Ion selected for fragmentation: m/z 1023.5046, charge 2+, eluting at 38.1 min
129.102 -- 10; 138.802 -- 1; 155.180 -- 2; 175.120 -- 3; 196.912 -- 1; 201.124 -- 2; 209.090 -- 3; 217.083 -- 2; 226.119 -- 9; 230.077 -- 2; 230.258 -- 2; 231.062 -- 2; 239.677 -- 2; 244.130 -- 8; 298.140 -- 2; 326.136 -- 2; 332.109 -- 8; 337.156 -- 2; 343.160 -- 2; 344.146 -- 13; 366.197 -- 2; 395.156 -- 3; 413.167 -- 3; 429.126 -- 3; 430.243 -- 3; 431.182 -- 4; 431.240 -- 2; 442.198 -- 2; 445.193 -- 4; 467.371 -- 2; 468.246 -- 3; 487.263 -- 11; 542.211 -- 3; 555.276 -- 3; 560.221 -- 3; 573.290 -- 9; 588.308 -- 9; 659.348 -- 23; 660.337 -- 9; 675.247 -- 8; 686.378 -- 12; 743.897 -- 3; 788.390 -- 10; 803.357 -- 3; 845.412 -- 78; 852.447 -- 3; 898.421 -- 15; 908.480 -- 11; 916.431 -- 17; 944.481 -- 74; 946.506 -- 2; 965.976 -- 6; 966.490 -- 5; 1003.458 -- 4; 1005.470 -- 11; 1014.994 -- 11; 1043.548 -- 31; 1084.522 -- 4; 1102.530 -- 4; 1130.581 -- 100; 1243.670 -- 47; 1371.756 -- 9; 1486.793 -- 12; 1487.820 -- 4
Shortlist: {"N(+0.98)DISEDKLSVVGEATGGPTR": "confident, 99%"}
PTMs: deamidation on N1
Precursor mass error: +1.6 ppm
Share of listed intensity explained: 83%
Protein match: Endothelial zinc finger protein induced by tumor necrosis factor alpha (ZNF71, Q9NQZ8)
Protein positions: 8-27
Protein's organism: Homo sapiens
Precursor neutral mass: 2044.995 Da
Residues whose order the peaks leave open: N1-D2, G17-T19
Labelled peaks: 1130.581 -> y12, 845.412 -> y9, 944.481 -> y10, 1243.670 -> y13, 1043.548 -> y11, 659.348 -> y7, 916.431 -> b8, 898.421 -> b8-H2O, 344.146 -> b3, 686.378 -> y14^2, 1486.793 -> y15, 908.480 -> y18^2, 487.263 -> y5, 1014.994 -> precursor-NH3^2, 788.390 -> y8, 1371.756 -> y14, 588.308 -> y6, 675.247 -> b6, 244.130 -> int DK, 332.109 -> int SED, 431.182 -> b4, 1084.522 -> b10-H2O, 445.193 -> int DISE, 1102.530 -> b10, 1003.458 -> b9, 542.211 -> b5-H2O, 560.221 -> b5, 413.167 -> b4-H2O, 175.120 -> y1, 430.243 -> y4, 743.897 -> y15^2, 231.062 -> b2, 217.083 -> int SE, 326.136 -> b3-H2O, 201.124 -> int IS

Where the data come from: The sample derives from Homo sapiens. Digestion was done with trypsin. The data were collected using HCD fragmentation.